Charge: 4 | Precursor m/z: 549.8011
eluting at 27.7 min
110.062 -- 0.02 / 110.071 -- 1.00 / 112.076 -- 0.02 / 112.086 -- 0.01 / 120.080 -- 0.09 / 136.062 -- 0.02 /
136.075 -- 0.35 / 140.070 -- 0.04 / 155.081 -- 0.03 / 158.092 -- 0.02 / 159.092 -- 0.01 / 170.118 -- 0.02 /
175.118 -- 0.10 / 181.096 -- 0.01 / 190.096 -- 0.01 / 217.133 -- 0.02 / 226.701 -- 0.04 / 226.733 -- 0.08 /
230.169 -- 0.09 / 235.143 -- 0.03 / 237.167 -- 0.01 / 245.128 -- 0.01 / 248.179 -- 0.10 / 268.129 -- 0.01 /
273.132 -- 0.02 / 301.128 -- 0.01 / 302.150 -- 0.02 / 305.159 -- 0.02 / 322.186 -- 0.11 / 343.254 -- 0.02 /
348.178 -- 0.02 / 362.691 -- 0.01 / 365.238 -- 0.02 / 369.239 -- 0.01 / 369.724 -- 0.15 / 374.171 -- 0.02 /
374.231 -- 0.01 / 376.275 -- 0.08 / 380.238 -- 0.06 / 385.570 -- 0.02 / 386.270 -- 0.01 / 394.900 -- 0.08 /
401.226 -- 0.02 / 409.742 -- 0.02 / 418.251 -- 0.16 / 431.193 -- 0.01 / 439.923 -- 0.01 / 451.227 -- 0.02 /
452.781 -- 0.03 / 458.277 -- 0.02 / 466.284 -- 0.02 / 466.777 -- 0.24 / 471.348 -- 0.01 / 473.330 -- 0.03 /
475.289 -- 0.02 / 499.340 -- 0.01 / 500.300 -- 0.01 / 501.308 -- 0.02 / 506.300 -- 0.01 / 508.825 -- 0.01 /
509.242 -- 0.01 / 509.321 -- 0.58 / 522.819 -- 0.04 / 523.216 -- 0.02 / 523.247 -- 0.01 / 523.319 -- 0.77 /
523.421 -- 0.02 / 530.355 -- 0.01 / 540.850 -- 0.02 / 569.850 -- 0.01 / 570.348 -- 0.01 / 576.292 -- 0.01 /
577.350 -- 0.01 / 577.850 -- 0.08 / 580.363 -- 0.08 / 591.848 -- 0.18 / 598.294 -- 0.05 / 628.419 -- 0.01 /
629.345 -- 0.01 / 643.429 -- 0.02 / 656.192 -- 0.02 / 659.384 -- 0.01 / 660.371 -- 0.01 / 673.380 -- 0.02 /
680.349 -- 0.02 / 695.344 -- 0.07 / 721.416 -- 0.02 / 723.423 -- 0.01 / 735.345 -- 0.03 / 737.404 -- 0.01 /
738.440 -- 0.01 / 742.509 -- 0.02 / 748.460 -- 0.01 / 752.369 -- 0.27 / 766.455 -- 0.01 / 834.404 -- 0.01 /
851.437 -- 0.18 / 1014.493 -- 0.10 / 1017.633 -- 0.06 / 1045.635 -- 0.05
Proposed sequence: (+229.16)-RPPTGPPLHYVGPFEFR
Chance of being right: 99%
Modified residues: a TMT 6/10/11-plex tag on the N-terminus | Elemental formula: C102[13C]4H155N26[15N]O24 | Calculated monoisotopic mass: 2195.1843 Da | Precursor error: -4.1 ppm | Matched intensity: 69% | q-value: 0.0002 | Measured neutral mass: 2195.175 Da | Residues whose order the peaks leave open: P2-G5
Annotated peaks:
  110.071 H immonium
  112.086 R-NH3 immonium
  120.080 F immonium
  136.075 Y immonium
  155.081 internal GP
  158.092 y1-NH3
  175.118 y1
  217.133 internal PF-CO
  230.169 cleaved tag
  245.128 internal PF
  273.132 internal HY-CO
  301.128 internal HY
  302.150 internal GPF
  305.159 y2-NH3
  322.186 y2
  348.178 y5 2+
  369.724 b5 2+
  374.171 internal PFE
  386.270 b1
  394.900 b9 3+
  409.742 b6-NH3 2+
  418.251 b6 2+
  431.193 internal GPFE
  451.227 y3
  466.777 b7 2+
  523.319 b8 2+
  591.848 b9 2+
  598.294 y4
  673.380 b10 2+
  695.344 y5
  721.416 b5-NH3
  735.345 y6-NH3
  738.440 b5
  752.369 y6
  834.404 y7-NH3
  851.437 y7
  1014.493 y8
  1017.633 a8
  1045.635 b8

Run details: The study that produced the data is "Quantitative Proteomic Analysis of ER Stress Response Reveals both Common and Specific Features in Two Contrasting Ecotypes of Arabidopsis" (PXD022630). The biological material was derived from Arabidopsis thaliana. The sample: material: whole seedlings. The digest was prepared with trypsin. Recorded with HCD fragmentation (instrument: Q Exactive).